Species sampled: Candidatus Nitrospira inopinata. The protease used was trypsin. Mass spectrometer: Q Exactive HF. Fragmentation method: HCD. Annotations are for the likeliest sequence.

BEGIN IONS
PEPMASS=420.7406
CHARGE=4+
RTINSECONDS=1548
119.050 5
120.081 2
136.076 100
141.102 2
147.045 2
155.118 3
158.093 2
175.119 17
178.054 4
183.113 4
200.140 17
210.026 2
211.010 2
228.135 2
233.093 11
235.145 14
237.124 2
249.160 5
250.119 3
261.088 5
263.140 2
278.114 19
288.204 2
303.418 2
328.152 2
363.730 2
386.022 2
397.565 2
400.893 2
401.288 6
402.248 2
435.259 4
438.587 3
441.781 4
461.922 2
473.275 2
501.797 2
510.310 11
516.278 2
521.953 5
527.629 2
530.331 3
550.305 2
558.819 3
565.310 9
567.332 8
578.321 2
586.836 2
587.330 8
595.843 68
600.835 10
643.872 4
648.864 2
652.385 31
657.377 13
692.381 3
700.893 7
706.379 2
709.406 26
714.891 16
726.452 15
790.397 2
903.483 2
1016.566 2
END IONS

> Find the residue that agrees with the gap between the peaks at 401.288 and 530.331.
The peaks are 129.043 apart, matching glutamate (E) with residue mass 129.043.

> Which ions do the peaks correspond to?
immonium Y	136.08
y1-NH3	158.09
y1	175.12
int(NI-CO)	200.14
int(NI)	228.14
a2	235.15
int(YN-CO)	250.12
b2	263.14
int(YN)	278.11
y2	288.20
y6^2	363.73
y10^3	397.57
y3	401.29
y11^3	435.26
y7^2	441.78
y12^3	473.28
y8-NH3^2	501.80
y8^2	510.31
y13^3	527.63
y4	530.33
y9-NH3^2	558.82
y9^2	567.33
y10-H2O^2	586.84
y10-NH3^2	587.33
y10^2	595.84
y11-NH3^2	643.87
y11^2	652.39
y12-NH3^2	700.89
y12^2	709.41
y6	726.45

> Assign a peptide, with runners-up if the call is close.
{"VYNIGNHRPVELLR": 0.99}

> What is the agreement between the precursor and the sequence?
Theoretical m/z 420.7390; mass error +3.9 ppm.

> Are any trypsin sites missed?
None were missed.

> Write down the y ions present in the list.
y1, y2, y3, y4, y6, y7, y8, y9, y10, y11, y12 and y13.

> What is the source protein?
Uncharacterized 37.6 kDa protein in cld 5'region (NITINOP_1650, A0A0S4KQA8), residues 263 to 276.